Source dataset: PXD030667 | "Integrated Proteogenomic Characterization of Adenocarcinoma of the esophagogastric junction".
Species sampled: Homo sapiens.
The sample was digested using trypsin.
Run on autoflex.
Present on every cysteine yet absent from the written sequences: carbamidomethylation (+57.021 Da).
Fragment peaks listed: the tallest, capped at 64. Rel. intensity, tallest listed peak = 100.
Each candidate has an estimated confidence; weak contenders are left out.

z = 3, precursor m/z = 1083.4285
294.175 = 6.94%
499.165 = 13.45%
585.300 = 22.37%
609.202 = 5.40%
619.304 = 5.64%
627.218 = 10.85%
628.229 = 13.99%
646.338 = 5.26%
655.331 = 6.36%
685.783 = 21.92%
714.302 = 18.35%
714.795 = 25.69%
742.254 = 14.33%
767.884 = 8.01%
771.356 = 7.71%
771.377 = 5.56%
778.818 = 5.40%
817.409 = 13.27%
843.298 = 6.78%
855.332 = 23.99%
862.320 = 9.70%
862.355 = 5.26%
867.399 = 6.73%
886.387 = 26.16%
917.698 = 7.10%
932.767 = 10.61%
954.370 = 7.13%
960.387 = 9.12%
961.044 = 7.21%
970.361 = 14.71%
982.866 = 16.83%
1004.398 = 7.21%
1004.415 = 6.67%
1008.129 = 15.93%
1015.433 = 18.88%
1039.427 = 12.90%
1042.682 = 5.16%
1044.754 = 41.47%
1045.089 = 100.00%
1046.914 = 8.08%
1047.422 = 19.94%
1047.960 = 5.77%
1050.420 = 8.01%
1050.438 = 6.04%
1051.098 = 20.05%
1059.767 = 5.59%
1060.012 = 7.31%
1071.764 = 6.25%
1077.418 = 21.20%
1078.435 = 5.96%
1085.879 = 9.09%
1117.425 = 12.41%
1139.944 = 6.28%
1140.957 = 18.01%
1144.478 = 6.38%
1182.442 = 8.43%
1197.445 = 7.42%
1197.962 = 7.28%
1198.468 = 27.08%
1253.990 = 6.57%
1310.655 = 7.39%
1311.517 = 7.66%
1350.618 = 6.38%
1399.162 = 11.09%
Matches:
1. [-17.0265]-QEEEQDLDGEKGPS[+79.9663]SEGPEEEDGEGFSFK (0.50)
2. [-17.0265]-QEEEQDLDGEKGPSS[+79.9663]EGPEEEDGEGFSFK (0.50)
Localization is not certain.
Protein match: Matrix-remodeling-associated protein 7 (MXRA7, P84157)
Taxon: Homo sapiens
Observed mass: 3247.264 Da
What each peak is for the first candidate: 294.175 -> y2; 585.300 -> y5; 771.377 -> y7; 886.387 -> y8; 1015.433 -> y9; 1144.478 -> y10; 685.783 -> y12^2; 714.302 -> y13^2; 778.818 -> y14^2; 954.370 -> y17^2; 982.866 -> y18^2; 1046.914 -> y19^2; 1139.944 -> y21^2; 1197.445 -> y22^2; 1253.990 -> y23^2; 1311.517 -> y24^2; 499.165 -> b4; 627.218 -> b5; 742.254 -> b6; 855.332 -> b7; 970.361 -> b8; 1117.425 -> b20^2; 609.202 -> b5-H2O; 862.355 -> b16-H3PO4^2; 1077.418 -> precursor-H2O^3; 1047.422 -> y19^2 13C